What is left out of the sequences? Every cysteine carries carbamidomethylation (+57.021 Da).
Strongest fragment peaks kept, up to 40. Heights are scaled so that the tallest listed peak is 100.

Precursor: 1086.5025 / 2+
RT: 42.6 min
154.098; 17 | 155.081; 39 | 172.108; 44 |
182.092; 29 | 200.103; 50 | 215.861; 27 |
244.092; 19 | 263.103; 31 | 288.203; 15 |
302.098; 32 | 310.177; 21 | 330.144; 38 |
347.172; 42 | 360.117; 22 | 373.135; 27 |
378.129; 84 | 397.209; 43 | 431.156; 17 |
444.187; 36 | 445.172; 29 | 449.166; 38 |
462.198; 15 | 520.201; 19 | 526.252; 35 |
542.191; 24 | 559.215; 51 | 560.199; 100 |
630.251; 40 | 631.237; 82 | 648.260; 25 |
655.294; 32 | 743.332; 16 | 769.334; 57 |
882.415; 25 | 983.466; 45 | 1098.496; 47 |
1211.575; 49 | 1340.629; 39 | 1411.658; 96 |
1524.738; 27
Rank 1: QAFDDAIAELDTLNEESYK (prob. 99%)
Mods: none | Error: -0.1 ppm | Matched intensity: 88% | Backbone bonds with an ion: 15 of 18 | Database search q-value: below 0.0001 | Taxon: Echinococcus multilocularis | Observed mass: 2170.990 Da
Annotated peaks:
154.098; 17 none | 155.081; 39 none | 172.108; 44 a2+ |
182.092; 29 b2-H2O+ | 200.103; 50 b2+ | 215.861; 27 none |
244.092; 19 int NE | 263.103; 31 int FD | 288.203; 15 none |
302.098; 32 int DDA | 310.177; 21 y2+ | 330.144; 38 b3-NH3+ |
347.172; 42 b3+ | 360.117; 22 none | 373.135; 27 int NEE |
378.129; 84 int FDD | 397.209; 43 y3+ | 431.156; 17 none |
444.187; 36 b4-H2O+ | 445.172; 29 b4-NH3+ | 449.166; 38 int AFDD |
462.198; 15 b4+ | 520.201; 19 none | 526.252; 35 y4+ |
542.191; 24 none | 559.215; 51 b5-H2O+ | 560.199; 100 b5-NH3+ |
630.251; 40 b6-H2O+ | 631.237; 82 b6-NH3+ | 648.260; 25 b6+ |
655.294; 32 y5+ | 743.332; 16 b7-H2O+ | 769.334; 57 y6+ |
882.415; 25 y7+ | 983.466; 45 y8+ | 1098.496; 47 y9+ |
1211.575; 49 y10+ | 1340.629; 39 y11+ | 1411.658; 96 y12+ |
1524.738; 27 y13+

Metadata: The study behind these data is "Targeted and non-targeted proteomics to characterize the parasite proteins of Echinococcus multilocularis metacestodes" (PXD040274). In terms of species, the sample is from Echinococcus multilocularis. The study characterises the proteome of in vitro grown Echinococcus multilocularis metacestodes, comparing vesicle tissue, vesicle fluid and conditioned culture medium, plus vesicle fluid from infected mice, and uses targeted proteomics to follow uptake of HA-tagged antigen B subunits. Conditions of this sample: material: metacestode vesicle tissue; method: nanoLC C18, Q Exactive, data-dependent label-free. The protease used was trypsin. Fragmentation technique: HCD.